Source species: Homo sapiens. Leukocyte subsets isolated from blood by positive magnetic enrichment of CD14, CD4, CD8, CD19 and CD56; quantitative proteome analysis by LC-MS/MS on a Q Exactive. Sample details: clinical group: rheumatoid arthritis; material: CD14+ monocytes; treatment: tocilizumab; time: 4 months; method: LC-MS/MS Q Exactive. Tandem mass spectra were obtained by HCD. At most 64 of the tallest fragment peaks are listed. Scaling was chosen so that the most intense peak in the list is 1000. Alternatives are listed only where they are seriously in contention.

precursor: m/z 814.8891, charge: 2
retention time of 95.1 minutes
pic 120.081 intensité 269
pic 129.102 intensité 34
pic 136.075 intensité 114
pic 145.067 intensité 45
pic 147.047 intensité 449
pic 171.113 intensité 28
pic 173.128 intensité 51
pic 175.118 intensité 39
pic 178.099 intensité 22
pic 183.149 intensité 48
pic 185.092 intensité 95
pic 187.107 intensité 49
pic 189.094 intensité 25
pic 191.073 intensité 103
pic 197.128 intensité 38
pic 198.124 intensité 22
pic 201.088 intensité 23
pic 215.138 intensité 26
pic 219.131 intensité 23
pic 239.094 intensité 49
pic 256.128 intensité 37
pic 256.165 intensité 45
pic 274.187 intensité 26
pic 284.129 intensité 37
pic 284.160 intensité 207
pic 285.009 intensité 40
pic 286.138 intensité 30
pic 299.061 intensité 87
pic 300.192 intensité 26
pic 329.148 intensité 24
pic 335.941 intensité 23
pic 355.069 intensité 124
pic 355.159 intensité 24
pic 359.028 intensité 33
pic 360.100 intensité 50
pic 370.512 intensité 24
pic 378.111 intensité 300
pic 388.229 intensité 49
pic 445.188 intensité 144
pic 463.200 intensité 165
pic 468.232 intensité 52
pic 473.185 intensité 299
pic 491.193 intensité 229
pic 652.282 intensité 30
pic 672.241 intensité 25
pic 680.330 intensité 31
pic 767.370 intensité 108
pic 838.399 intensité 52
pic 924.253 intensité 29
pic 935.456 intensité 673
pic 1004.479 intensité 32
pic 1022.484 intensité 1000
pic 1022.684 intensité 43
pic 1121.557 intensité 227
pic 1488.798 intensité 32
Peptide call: C[+57.0215]FSLVSPASYENVR
Probability: 99%
PTMs: carbamidomethylation on C1
Formula: C71H109N19O23S
Matched intensity: 52%
Bonds covered: 9 of 13
Protein match: Ras-related C3 botulinum toxin substrate 2 (RAC2, P15153)
Residues: 81-94
Measured neutral mass: 1627.764 Da
Labelled peaks:
Imm-F	120.081
Imm-Y	136.075
y1	175.118
SP internal	185.092
VS internal	187.107
SPA internal	256.128
y2	274.187
VSP internal	284.160
SLV internal	300.192
y3	388.229
y8²⁺	468.232
y5	680.330
y6	767.370
y7	838.399
y8	935.456
y9-H2O	1004.479
y9	1022.484
y10	1121.557